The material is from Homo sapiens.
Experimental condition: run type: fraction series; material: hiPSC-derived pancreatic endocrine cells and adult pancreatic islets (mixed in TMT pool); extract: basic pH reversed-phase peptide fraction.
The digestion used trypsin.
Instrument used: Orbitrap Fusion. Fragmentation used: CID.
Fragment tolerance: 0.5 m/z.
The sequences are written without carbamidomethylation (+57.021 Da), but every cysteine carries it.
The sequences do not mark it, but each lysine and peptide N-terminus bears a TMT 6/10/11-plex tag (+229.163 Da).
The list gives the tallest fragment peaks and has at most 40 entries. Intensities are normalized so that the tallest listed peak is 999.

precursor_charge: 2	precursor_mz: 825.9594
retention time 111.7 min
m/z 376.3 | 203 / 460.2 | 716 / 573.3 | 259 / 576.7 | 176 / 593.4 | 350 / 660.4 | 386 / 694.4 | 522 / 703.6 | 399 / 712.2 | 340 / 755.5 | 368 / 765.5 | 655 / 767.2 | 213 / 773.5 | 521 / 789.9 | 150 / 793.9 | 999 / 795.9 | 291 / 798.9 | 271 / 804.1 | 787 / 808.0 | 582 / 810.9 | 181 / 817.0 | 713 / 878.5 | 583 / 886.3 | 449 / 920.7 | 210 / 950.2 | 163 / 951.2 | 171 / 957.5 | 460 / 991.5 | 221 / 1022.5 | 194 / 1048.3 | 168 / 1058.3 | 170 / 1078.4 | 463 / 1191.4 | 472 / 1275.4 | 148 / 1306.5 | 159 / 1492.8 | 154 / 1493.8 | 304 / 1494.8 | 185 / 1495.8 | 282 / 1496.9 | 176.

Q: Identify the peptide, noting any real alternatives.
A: DDISILATGCK
Match confidence: 99%
Alternative assignments: n/a

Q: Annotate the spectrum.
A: 376.3 (y1), 593.4 (y3), 694.4 (y4), 765.5 (y5), 878.5 (y6), 991.5 (y7), 1078.4 (y8), 1191.4 (y9), 1306.5 (y10), 460.2 (b2), 573.3 (b3), 660.4 (b4), 773.5 (b5), 886.3 (b6), 957.5 (b7), 755.5 (b5-H2O), 817.0 (precursor-H2O^2)